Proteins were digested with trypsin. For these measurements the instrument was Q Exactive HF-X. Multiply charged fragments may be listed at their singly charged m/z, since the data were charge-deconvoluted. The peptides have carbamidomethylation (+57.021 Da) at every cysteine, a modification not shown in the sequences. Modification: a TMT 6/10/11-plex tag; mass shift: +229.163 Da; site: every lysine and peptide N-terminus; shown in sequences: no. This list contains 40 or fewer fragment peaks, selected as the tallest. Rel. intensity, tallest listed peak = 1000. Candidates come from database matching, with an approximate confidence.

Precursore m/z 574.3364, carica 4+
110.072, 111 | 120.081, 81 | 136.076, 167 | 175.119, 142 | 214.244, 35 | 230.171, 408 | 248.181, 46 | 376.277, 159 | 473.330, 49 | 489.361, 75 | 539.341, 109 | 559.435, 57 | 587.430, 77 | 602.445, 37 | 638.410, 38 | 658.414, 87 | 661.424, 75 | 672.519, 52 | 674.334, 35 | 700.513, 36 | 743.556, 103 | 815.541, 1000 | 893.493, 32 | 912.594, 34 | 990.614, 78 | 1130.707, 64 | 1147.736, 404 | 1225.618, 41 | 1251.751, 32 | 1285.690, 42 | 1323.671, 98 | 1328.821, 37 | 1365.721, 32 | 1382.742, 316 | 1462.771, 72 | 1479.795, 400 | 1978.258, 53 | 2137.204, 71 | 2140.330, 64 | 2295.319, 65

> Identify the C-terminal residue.
Arginine, symbol R.

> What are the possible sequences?
1. KLDPPGGQFYNSKR, 99%

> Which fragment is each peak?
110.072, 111 unassigned | 120.081, 81 imm. F | 136.076, 167 imm. Y | 175.119, 142 y1 | 214.244, 35 unassigned | 230.171, 408 cleaved tag | 248.181, 46 unassigned | 376.277, 159 unassigned | 473.330, 49 unassigned | 489.361, 75 unassigned | 539.341, 109 unassigned | 559.435, 57 a1 | 587.430, 77 b1 | 602.445, 37 unassigned | 638.410, 38 unassigned | 658.414, 87 unassigned | 661.424, 75 unassigned | 672.519, 52 a2 | 674.334, 35 unassigned | 700.513, 36 b2 | 743.556, 103 unassigned | 815.541, 1000 b3 | 893.493, 32 unassigned | 912.594, 34 b4 | 990.614, 78 unassigned | 1130.707, 64 unassigned | 1147.736, 404 unassigned | 1225.618, 41 unassigned | 1251.751, 32 b8 | 1285.690, 42 y9 | 1323.671, 98 unassigned | 1328.821, 37 unassigned | 1365.721, 32 y10-NH3 | 1382.742, 316 y10 | 1462.771, 72 y11-NH3 | 1479.795, 400 y11 | 1978.258, 53 unassigned | 2137.204, 71 unassigned | 2140.330, 64 unassigned | 2295.319, 65 unassigned